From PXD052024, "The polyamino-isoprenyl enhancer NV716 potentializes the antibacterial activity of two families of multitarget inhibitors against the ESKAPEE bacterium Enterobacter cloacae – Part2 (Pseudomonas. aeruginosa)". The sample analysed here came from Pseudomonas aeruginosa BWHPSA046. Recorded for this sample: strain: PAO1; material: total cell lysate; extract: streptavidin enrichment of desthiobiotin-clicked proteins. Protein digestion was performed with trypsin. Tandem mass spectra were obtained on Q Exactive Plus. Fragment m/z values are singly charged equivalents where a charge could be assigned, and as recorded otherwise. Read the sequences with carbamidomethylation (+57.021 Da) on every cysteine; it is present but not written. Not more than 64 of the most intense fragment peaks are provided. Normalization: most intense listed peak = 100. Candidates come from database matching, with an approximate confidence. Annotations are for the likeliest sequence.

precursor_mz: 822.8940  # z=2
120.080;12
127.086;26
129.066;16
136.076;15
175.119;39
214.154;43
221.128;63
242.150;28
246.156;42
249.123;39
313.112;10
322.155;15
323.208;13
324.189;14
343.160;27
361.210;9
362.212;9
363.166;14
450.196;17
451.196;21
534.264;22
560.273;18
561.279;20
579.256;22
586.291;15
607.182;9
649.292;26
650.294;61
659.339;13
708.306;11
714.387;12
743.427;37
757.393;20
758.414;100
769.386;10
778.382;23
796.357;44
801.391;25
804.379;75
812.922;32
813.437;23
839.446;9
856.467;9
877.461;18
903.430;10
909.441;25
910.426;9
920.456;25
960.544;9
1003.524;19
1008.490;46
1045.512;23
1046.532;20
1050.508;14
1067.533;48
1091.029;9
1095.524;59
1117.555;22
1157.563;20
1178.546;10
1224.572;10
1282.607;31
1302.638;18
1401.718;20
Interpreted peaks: y1+ at 175.119, y2+ at 322.155, y3+ at 451.196, y4+ at 579.256, y5+ at 650.294, y7+ at 920.456, y8+ at 1067.533, y8++ at 534.264, y10+ at 1282.607, b2+ at 249.123, b3+ at 363.166, b4+ at 450.196, y5-CH4SO+ at 586.291, y6-CH4SO+ at 757.393, y6-NH3+ at 804.379, y7-CH4SO+ at 856.467, y7-NH3+ at 903.430, y8-CH4SO+ at 1003.524, y8-NH3+ at 1050.508, y9-NH3+ at 1178.546, b6-NH3+ at 708.306, a2+ at 221.128, imm F at 120.080
Candidate: TFNSQFVK[+43.0058]AQEM[+15.9949]R
Confidence: likely, 70%
Next best: other, long shot, 30%